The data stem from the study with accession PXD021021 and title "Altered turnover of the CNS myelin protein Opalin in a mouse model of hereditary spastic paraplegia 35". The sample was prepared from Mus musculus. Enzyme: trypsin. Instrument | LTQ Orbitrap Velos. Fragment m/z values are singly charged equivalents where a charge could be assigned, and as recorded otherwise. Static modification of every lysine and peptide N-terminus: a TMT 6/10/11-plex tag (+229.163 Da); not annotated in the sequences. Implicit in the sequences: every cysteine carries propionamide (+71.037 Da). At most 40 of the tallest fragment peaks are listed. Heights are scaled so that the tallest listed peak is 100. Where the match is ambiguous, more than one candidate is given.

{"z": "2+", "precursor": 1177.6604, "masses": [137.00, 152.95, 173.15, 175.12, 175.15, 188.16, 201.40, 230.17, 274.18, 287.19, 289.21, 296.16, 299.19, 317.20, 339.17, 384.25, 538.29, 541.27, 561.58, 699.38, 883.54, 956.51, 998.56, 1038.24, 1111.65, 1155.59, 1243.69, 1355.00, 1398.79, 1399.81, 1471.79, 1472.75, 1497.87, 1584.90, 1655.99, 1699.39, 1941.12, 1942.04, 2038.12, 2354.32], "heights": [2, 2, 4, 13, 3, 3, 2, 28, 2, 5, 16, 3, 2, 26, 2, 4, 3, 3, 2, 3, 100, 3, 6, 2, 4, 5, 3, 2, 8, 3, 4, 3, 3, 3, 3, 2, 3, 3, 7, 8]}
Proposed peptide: SPPTSASVSTVIDGPTQILVR
Estimated confidence: 0.99
Other candidates: n/a
Modifications: only the fixed ones; Molecular formula: C100[13C]4H177N26[15N]O34; Error: +0.3 ppm; Stretches of unproven order: P2-A6, S9-V11, G14-L19
What each peak is:
175.12	y_1
230.17	tag ion
274.18	y_2
289.21	a_1
296.16	internal PPT
317.20	b_1
541.27	internal PPTSAS
883.54	y_8
998.56	y_9
1111.65	y_10
1398.79	y_13
1471.79	b_13
1497.87	y_14
1584.90	y_15
2038.12	y_20
2354.32	parent